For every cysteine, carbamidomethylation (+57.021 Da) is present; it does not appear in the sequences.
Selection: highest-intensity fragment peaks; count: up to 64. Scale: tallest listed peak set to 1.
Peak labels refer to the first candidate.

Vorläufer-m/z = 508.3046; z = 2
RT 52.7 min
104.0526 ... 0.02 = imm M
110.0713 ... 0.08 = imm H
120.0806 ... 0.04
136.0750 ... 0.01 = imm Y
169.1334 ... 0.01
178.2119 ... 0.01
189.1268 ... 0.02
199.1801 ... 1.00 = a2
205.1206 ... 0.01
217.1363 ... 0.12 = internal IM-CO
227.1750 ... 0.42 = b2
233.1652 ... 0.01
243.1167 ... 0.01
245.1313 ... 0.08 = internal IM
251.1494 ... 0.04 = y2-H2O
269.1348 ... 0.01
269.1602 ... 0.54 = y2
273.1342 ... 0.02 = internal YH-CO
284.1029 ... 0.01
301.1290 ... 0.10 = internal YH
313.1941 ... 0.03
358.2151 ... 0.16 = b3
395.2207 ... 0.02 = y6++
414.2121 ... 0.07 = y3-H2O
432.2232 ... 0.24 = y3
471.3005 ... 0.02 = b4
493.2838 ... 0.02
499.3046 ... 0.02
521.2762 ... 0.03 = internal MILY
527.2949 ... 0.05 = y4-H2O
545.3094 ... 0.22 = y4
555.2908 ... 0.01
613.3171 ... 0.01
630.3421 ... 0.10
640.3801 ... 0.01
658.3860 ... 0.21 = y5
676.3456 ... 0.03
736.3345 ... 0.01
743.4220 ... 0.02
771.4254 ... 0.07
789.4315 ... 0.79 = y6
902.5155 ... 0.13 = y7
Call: IIMILYHL (prob. 0.99)
Formula: C50H82N10O10S; Monoisotopic mass: 1014.5936 Da; Precursor mass error: +1.0 ppm; Matched intensity: 90%; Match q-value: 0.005

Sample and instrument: The fragmentation method was HCD, and the measurements were made on Orbitrap Fusion ETD. Source: synthetic peptides.